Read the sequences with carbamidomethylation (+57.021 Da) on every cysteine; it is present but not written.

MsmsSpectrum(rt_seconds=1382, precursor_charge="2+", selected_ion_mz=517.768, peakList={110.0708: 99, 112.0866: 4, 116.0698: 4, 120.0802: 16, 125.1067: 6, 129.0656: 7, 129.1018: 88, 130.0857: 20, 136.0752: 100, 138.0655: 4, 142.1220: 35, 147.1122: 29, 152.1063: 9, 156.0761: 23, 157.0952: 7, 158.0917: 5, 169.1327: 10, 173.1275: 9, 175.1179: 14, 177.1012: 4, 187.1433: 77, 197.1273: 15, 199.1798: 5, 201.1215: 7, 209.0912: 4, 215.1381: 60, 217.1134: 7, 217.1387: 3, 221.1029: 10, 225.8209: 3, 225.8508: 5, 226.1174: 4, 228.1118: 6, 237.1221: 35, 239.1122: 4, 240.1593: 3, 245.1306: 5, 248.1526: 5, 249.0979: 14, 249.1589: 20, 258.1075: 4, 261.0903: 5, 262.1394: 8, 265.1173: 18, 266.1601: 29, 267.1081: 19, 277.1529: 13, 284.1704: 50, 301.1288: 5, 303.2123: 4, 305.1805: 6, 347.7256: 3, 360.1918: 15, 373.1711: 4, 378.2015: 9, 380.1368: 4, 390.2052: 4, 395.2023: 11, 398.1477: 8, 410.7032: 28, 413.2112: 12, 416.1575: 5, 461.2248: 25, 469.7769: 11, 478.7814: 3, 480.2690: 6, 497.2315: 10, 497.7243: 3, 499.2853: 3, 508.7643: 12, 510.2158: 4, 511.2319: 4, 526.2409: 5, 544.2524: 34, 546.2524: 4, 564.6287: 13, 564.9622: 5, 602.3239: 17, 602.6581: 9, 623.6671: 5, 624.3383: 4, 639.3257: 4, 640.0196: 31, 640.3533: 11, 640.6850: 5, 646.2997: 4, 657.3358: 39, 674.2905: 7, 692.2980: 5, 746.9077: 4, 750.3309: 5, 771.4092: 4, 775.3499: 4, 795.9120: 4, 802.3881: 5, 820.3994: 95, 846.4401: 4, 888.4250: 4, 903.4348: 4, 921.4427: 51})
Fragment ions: 110.0708 -> Imm-H, 129.1018 -> y1-18, 130.0857 -> y1-17, 136.0752 -> Imm-Y, 147.1122 -> y1, 187.1433 -> a2, 197.1273 -> b2-18, 215.1381 -> b2, 237.1221 -> internal TY-28, 239.1122 -> internal EH-28, 245.1306 -> internal LM, 249.0979 -> internal EH-18, 249.1589 -> internal YL-28, 261.0903 -> internal ME, 265.1173 -> internal TY, 266.1601 -> y2-18, 267.1081 -> internal EH, 277.1529 -> internal YL, 284.1704 -> y2, 360.1918 -> b3-18, 378.2015 -> b3, 380.1368 -> internal MEH-18, 395.2023 -> y3-18, 398.1477 -> internal MEH, 410.7032 -> y6^2, 413.2112 -> y3, 461.2248 -> y7^2, 508.7643 -> precursor-18^2, 511.2319 -> internal LMEH, 526.2409 -> y4-18, 544.2524 -> y4, 639.3257 -> y5-18, 657.3358 -> y5, 802.3881 -> y6-18, 820.3994 -> y6, 888.4250 -> b7, 903.4348 -> y7-18, 921.4427 -> y7
Interpretation: ITYLMEHK
Posterior probability: 99%
Mods: none
Elemental formula: C47H75N11O13S
Calculated mass: 1033.5267 Da
Share of listed intensity explained: 70%
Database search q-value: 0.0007
Measured neutral mass: 1033.521 Da
Termini: one end was not made by the enzyme

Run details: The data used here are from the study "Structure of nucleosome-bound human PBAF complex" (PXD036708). Sample origin: Homo sapiens. Experimental condition: strain: Expi293F; material: purified recombinant PBAF complex bound to acetylated nucleosome; treatment: DSS cross-linking with ADP-BeF3. The proteins underwent trypsin digestion. Instrument used: Q Exactive. Fragmentation used: HCD.